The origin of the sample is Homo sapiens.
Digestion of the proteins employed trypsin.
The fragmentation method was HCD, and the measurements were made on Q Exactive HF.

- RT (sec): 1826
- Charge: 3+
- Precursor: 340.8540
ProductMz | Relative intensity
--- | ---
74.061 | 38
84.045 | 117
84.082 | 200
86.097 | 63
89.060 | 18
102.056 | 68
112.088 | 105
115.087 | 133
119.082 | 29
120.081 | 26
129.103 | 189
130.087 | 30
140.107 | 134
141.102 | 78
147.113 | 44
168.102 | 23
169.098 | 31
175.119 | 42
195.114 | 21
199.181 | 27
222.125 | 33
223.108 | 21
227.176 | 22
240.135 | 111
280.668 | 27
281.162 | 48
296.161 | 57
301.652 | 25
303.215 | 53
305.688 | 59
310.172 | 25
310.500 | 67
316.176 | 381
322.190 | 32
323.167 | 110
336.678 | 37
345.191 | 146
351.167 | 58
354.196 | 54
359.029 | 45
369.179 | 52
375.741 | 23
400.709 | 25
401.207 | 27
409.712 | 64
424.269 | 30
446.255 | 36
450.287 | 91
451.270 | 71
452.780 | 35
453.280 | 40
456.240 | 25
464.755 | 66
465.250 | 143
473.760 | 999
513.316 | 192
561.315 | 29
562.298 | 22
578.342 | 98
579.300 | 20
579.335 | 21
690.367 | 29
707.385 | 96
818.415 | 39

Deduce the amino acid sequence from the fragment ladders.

The precursor appears at m/z 340.8540 with charge 3+; its neutral mass is 1019.540 Da.

y ladder, starting at 19.018 for water plus a proton, read from the C-terminus:
y1 147.113: +128.095 = K
y2 303.215: +156.102 = R
y3 450.287: +147.072 = F
y4 578.342: +128.055 = Q
y5 707.385: +129.043 = E
From the last y ion to the whole peptide (MH+): 313.16 = an unassigned stretch

These steps get as far as (313.16 Da)EQFRK, leaving the gaps open.

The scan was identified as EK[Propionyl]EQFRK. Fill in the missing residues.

313.16 Da is EK[Propionyl], whose residues add up to 313.164.
Whole peptide: calculated 1019.540 Da, measured 1019.540.

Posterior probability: 90%
Marked peaks:
74.061  y1++
84.045  immonium E-H2O
84.082  immonium K-NH3
102.056  a1+
112.088  immonium R-NH3
120.081  immonium F
129.103  y1-H2O+
130.087  y1-NH3+
147.113  y1+
281.162  y4-NH3++
296.161  b2-H2O+
303.215  y2+
345.191  y5-H2O++
354.196  y5++
446.255  y6++
450.287  y3+
561.315  y4-NH3+
578.342  y4+
707.385  y5+